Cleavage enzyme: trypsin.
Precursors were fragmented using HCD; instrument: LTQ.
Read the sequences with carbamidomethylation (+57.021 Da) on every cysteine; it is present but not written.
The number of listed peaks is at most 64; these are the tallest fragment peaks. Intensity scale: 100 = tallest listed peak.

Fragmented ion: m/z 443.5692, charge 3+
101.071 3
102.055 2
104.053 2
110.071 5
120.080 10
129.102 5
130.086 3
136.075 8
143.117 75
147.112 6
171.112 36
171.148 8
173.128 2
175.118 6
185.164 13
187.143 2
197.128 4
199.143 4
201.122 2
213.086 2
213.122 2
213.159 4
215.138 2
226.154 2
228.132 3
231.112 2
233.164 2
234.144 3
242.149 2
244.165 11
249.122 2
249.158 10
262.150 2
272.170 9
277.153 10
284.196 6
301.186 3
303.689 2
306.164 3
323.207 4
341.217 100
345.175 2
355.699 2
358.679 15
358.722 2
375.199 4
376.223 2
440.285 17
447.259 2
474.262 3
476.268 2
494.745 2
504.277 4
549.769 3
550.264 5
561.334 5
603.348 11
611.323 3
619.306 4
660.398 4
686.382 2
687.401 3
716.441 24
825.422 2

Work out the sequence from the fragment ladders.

The 3+ precursor at m/z 443.5692 corresponds to a neutral mass of 1327.686 Da.

y fragments, read from the C-terminus, starting with one water and one proton (19.018):
y1 175.118: +156.100 = R
y3 375.199: +200.081 = a gap (could be A + E, in either order)
y4 474.262: +99.063 = V
y5 611.323: +137.061 = H
y7 825.422: +214.099 = a gap (could be D + V, in either order)
The whole peptide (MH+) lies 503.27 above the last y ion, matching an unread stretch

Start at 1.007 (a proton) and follow the b series from the N-terminus:
b2 213.159: +212.152 = a gap (could be L/I + V, in either order)
b3 341.217: +128.058 = Q
b4 504.277: +163.060 = Y
b5 619.306: +115.029 = D

Across the two ladders, b 619.306 to the complement of y 611.323: 99.07 = V

What the steps support is [212.152 Da]QYDVHV[200.081 Da]R; they leave the rest open.

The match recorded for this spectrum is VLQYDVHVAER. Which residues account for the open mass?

VL weighs 212.152, for the gap of 212.152.
AE weighs 200.080, for the gap of 200.081.
The whole peptide comes to 1327.688 Da, against 1327.686 measured.

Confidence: 0.99
Peak labels: 175.118 [y1 +R] | 375.199 [y3 +AE] | 474.262 [y4 +V] | 611.323 [y5 +H] | 306.164 [y5(2+)] | 355.699 [y6(2+) +V] | 825.422 [y7 +D] | 494.745 [y8(2+) +Y] | 213.159 [b2 +VL] | 341.217 [b3 +Q] | 504.277 [b4 +Y] | 619.306 [b5 +D] | 549.769 [y9-18(2+)] | 550.264 [y9-17(2+)] | 323.207 [b3-18] | 185.164 [a2] | 101.071 [imm. Q] | 102.055 [imm. E] | 110.071 [imm. H] | 136.075 [imm. Y]